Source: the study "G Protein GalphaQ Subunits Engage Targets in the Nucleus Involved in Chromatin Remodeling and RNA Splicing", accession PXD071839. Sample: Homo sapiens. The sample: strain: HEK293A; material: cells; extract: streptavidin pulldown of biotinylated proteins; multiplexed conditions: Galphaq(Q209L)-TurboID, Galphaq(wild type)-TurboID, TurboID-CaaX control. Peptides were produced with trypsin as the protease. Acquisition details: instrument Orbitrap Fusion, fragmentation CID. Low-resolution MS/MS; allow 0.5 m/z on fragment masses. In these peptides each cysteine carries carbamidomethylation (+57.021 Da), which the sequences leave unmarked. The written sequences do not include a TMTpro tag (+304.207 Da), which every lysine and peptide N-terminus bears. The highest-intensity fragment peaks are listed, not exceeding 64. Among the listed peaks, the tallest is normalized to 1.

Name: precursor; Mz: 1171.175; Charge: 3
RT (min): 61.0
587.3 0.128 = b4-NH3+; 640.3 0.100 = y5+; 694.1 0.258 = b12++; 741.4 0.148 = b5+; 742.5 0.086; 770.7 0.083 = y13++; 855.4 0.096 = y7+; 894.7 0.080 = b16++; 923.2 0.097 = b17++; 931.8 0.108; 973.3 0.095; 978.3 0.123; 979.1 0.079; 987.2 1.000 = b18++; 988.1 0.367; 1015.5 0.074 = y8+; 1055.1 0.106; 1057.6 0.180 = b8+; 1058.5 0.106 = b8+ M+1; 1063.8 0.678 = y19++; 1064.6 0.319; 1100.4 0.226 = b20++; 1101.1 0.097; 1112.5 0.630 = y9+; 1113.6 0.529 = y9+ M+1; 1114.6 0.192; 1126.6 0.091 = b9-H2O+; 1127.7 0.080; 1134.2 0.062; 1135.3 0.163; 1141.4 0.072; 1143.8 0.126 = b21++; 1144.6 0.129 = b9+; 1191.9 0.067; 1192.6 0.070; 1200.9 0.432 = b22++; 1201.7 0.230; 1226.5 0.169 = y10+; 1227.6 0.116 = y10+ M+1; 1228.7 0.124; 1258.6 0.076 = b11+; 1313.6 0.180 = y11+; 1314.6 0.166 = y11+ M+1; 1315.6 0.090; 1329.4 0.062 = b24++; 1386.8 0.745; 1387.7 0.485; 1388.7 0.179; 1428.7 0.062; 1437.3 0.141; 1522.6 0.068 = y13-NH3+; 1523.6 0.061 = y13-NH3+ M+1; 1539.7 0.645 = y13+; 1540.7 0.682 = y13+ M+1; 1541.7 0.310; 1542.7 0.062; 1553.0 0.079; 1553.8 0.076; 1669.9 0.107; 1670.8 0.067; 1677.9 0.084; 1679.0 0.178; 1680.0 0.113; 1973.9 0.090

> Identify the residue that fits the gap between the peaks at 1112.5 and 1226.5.
Observed 114.0, residue mass 114.0, matched to asparagine (N).

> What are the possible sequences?
GGQGHGCVSGGQPSGCGQPESNPCSQSYSQR
Match confidence: very strong

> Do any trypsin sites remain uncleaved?
No.

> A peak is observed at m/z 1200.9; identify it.
That's b22++ at m/z 1200.9, in other words the first 22 residues (GGQGHGCVSGGQPSGCGQPESN), charge 2+.